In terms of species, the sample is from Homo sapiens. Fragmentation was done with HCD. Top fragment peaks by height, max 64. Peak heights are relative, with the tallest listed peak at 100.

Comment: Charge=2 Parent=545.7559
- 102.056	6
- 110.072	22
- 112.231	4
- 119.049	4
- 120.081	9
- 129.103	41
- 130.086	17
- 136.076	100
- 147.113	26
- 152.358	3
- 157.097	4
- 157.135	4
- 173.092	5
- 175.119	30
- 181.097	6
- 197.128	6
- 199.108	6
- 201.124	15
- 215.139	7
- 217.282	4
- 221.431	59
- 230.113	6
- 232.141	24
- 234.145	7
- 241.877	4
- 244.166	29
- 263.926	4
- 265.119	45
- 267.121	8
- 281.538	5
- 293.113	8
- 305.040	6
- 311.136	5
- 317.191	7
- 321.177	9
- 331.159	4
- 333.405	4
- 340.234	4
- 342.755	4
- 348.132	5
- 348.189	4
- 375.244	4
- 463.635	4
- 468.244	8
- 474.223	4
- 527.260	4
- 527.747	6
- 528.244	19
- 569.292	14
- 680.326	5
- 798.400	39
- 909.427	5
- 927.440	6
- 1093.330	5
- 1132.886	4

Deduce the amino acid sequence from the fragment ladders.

Taking the precursor at m/z 545.7559 with its charge of 2+, we get a neutral mass of 1089.497 Da.

y ladder (C-terminus first), start = water + proton (19.018):
y1 147.113: +128.095 = K
y2 234.145: +87.032 = S
y3 321.177: +87.032 = S
y4 468.244: +147.067 = F
y5 569.292: +101.048 = T
y7 798.400: +229.108 = a mass that would fit Q + T
y8 927.440: +129.040 = E
Last y -> MH+ (whole peptide): 163.06 = Y

Sequence with mass gaps: YE[229.108 Da]TFSSK.

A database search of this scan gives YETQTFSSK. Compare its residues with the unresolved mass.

229.108 Da is TQ, whose residues add up to 229.106.
Total: 1089.498 Da calculated, 1089.497 Da from the precursor.

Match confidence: very strong, 99%
Peak annotations:
m/z 136.076: imm Y
m/z 265.119: a2+
m/z 129.103: y1-H2O+
m/z 798.400: y7+
m/z 147.113: y1+
m/z 130.086: y1-NH3+
m/z 569.292: y5+
m/z 120.081: imm F
m/z 321.177: y3+
m/z 293.113: b2+
m/z 468.244: y4+
m/z 234.145: y2+
m/z 230.113: internal-TQ
m/z 927.440: y8+
m/z 102.056: imm E
m/z 680.326: y6-NH3+
m/z 909.427: y8-H2O+
m/z 331.159: internal-TQT